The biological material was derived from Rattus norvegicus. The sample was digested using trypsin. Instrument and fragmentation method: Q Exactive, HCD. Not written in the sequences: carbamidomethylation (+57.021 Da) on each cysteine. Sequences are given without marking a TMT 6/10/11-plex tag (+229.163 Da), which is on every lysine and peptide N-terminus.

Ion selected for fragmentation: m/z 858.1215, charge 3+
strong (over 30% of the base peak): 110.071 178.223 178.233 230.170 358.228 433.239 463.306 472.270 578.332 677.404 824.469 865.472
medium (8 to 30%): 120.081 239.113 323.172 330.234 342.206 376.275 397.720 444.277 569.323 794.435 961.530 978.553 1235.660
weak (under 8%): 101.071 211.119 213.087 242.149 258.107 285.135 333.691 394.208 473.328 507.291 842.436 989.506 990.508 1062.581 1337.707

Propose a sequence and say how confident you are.
QNPPQALQEFQTHFVDSK
Estimated probability: 99%

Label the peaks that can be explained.
immonium Q = 101.071, immonium H = 110.071, immonium F = 120.081, internal-TH-CO = 211.119, tag ion = 230.170, internal-TH = 239.113, internal-LQ = 242.149, internal-QE = 258.107, internal-HF = 285.135, internal-PPQ = 323.172, a1 = 330.234, b1 = 358.228, y1 = 376.275, internal-PPQA = 394.208, a2 = 444.277, y2 = 463.306, b2 = 472.270, internal-PPQAL = 507.291, b3 = 569.323, y3 = 578.332, y4 = 677.404, b5 = 794.435, y5 = 824.469, b6 = 865.472, y6 = 961.530, b7 = 978.553, b15-NH3(2+) = 989.506, y7 = 1062.581, b9 = 1235.660, y9 = 1337.707

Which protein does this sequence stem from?
Acyl-coenzyme A thioesterase THEM4 (Them4, Q566R0), residues 72 to 89.

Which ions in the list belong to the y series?
y1, y2, y3, y4, y5, y6, y7 and y9.

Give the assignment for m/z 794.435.
For m/z 794.435, the assignment is b5: the first 5 residues (QNPPQ), charge 1+.

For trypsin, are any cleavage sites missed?
No missed cleavages.